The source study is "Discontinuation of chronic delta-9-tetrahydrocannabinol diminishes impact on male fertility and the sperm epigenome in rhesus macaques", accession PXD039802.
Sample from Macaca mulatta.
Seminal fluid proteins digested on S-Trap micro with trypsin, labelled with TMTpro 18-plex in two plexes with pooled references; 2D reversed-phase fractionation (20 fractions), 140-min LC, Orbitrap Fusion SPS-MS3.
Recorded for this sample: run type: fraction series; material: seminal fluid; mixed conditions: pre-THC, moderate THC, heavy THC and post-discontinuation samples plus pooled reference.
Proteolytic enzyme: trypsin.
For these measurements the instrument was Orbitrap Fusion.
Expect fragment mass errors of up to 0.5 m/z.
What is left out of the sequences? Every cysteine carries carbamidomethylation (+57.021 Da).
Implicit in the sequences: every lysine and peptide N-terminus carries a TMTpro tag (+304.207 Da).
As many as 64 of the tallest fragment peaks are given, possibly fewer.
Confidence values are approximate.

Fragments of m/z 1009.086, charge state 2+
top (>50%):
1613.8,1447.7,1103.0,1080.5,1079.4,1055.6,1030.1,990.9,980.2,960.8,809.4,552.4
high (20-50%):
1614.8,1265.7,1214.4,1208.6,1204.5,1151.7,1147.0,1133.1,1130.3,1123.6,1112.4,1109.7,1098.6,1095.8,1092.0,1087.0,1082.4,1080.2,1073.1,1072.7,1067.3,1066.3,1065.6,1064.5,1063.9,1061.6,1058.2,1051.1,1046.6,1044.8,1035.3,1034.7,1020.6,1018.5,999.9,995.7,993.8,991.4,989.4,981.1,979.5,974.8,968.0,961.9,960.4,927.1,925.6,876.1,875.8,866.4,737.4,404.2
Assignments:
y11	1613.8
b6	1080.5
y5	809.4
y2	552.4
b10-H2O	1447.7
b5	979.5
b8	1265.7
y8	1151.7
b1	404.2
b4	866.4
precursor-H2O++	999.9
b3	737.4
y11 isotope	1614.8
b7	1208.6
Assignment: VWFELTQGSITK [99%]
Modified residues: only the fixed ones; Chemical formula: C82[13C]14H151N17[15N]4O25; Calculated monoisotopic mass: 2016.1541 Da; Intensity explained: 24%; Cleavages seen: 8 of 11; From protein: Multimerin-2 (MMRN2, F7H4X6); Location: 924-935